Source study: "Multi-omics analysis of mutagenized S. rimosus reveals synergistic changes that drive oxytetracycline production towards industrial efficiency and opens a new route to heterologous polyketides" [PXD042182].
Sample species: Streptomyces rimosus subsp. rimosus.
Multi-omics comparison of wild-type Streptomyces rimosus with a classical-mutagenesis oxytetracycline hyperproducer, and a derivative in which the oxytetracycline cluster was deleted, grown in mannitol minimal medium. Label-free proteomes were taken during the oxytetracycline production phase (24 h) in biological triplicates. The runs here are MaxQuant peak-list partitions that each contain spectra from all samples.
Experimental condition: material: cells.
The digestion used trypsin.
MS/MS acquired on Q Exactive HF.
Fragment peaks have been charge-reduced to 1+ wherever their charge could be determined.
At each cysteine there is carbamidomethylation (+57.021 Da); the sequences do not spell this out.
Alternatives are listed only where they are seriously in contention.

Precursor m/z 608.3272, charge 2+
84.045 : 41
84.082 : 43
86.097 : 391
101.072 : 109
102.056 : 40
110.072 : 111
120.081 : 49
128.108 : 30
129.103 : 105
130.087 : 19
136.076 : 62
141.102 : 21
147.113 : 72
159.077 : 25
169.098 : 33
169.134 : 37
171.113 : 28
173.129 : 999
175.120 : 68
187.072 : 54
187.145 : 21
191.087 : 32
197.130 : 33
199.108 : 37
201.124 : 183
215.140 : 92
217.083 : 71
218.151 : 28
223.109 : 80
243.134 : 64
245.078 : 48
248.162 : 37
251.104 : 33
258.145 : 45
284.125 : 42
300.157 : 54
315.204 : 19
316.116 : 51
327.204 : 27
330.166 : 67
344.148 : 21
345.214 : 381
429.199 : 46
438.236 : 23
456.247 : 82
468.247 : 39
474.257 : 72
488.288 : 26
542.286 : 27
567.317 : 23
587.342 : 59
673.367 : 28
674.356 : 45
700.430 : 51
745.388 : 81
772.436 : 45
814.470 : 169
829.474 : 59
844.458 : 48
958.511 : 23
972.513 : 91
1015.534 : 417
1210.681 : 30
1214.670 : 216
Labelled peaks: 147.113 y1, 248.162 y2, 345.214 y3, 474.257 y4, 587.342 y5, 700.430 y6, 829.474 y7, 958.511 y8, 1015.534 y9, 201.124 b2, 258.145 b3, 129.103 y1-18, 130.087 y1-17, 327.204 y3-18, 456.247 y4-18, 173.129 a2, 159.077 int GE-28, 171.113 int PT-28, 187.072 int GE, 199.108 int PT, 215.140 int EL-28, 243.134 int EL, 316.116 int GEE, 429.199 int GEEL, 84.045 imm. E-18, 84.082 imm. K-17, 86.097 imm. L/I, 102.056 imm. E
Sequences that fit:
#1 TVGEELLEPTK (prob. 99%)
Calculated monoisotopic mass: 1214.6394 Da
Matched intensity: 64%
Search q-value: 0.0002
Source protein: Phosphoribosylformylglycinamidine cyclo-ligase (purM, A0ABY3Z876)
Observed mass: 1214.640 Da
Stretches of unproven order: T1-V2